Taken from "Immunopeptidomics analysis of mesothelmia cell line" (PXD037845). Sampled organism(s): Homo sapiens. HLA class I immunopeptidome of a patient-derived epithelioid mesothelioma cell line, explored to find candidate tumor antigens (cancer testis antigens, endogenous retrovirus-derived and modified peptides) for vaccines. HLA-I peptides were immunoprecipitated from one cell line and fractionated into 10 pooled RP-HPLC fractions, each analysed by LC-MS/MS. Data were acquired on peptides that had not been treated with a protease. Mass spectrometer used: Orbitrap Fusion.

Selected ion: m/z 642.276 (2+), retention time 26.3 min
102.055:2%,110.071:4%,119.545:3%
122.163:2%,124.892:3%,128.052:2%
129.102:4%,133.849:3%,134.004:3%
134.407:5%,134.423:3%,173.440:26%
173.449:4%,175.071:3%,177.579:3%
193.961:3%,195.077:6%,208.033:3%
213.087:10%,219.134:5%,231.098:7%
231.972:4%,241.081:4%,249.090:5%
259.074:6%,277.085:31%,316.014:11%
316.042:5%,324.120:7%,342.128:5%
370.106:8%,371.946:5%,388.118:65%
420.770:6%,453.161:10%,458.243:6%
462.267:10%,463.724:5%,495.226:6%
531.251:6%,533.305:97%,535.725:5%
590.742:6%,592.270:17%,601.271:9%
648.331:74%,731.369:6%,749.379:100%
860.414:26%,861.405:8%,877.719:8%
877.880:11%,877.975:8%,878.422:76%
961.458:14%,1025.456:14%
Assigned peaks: 219.13 -> y2 +SL | 462.27 -> y4 +RS | 533.31 -> y5 +A | 648.33 -> y6 +D | 749.38 -> y7 +T | 878.42 -> y8 +E | 1025.46 -> y9 +M[Oxidation] | 731.37 -> y7-H2O | 860.41 -> y8-H2O | 961.46 -> y9-CH4SO | 241.08 -> b2-H2O | 342.13 -> b3-CH4SO | 388.12 -> b3-H2O | 102.06 -> a1 | 231.10 -> a2 | 175.07 -> internal-SS | 249.09 -> internal-EM[Oxidation]-CO | 259.07 -> internal-EM[Oxidation]-H2O | 277.09 -> internal-EM[Oxidation]
ID: EEM[Oxidation]ETDARSSL, confident
Mods: oxidation on M3 | Molecular formula: C49H82N14O24S | Calculated monoisotopic mass: 1282.5347 Da | Protein match: Splicing factor 3B subunit 2 (SF3B2, Q13435)